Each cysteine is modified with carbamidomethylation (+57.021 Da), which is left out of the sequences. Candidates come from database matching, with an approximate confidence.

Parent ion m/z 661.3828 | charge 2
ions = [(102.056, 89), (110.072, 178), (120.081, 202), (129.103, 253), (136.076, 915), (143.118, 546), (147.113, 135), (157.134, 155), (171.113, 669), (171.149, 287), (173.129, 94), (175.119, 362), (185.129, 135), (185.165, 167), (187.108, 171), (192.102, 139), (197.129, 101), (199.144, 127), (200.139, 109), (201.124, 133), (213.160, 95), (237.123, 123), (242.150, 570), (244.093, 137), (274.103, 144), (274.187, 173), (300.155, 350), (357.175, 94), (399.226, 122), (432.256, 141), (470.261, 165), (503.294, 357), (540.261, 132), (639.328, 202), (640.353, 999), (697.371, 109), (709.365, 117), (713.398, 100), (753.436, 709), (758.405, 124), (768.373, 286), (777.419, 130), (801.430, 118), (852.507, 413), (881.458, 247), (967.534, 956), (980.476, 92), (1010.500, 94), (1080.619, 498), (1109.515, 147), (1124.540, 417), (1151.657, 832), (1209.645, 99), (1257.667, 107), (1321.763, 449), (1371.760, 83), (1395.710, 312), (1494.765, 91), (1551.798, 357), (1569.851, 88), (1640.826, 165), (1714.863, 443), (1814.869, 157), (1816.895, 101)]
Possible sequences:
* AVALDVIHAAVSR: 99%
Modified residues: none
Formula: C58H100N18O17
Precursor mass error: -0.3 ppm
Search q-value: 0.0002
From protein: Protein kinase domain-containing protein (Tb10.70.6740, Q38CA8)
Protein positions: 547-559
Protein's organism: Trypanosoma brucei
What each peak is: 175.119 (y1), 432.256 (y4), 503.294 (y5), 640.353 (y6), 753.436 (y7), 852.507 (y8), 967.534 (y9), 1080.619 (y10), 1151.657 (y11), 171.113 (b2), 242.150 (b3), 470.261 (b5), 143.118 (a2), 1321.763 (precursor), 157.134 (int(AL-CO)), 185.129 (int(AL)), 185.165 (int(VI-CO)), 187.108 (int(VS)), 213.160 (int(VI)), 300.155 (int(ALD)), 399.226 (int(VALD)), 110.072 (imm(H))

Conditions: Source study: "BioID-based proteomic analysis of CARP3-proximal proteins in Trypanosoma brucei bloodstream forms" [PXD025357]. The sample comes from Trypanosoma brucei. Experimental condition: material: cells; time: bloodstream form. Protease for the digest: trypsin. The measurements were made on Q Exactive. Peaks come from MaxQuant's processed lists, in which most multiply charged fragments are given as 1+.